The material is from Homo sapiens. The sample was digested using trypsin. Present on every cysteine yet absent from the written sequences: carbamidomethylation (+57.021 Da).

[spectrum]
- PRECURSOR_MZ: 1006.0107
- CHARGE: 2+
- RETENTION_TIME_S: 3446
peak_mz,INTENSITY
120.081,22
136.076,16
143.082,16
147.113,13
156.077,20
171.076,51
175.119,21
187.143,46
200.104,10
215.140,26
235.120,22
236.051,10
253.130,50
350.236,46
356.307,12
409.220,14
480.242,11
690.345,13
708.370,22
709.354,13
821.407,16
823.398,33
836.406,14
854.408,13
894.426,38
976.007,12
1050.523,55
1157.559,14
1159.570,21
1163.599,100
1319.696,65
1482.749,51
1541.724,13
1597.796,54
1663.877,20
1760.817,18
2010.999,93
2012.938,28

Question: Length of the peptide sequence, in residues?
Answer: It contains 18 residues.

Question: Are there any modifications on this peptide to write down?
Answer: Yes, this peptide carries formylation on K10.

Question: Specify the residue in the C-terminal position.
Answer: The residue is arginine (R).

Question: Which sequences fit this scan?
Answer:
1) TIAQDYGVLK[Formyl]ADEGISFR: 90%

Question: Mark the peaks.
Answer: 120.08 is immonium F, 136.08 is immonium Y, 175.12 is y1, 187.14 is a2, 200.10 is AQ internal, 215.14 is b2, 409.22 is y3, 708.37 is y6, 823.40 is y7, 836.41 is b16-H2O++, 894.43 is y8, 1050.52 is y9, 1163.60 is y10, 1319.70 is y12, 1482.75 is y13, 1597.80 is y14

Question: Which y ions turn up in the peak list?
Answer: y1, y3, y6, y7, y8, y9, y10, y12, y13 and y14.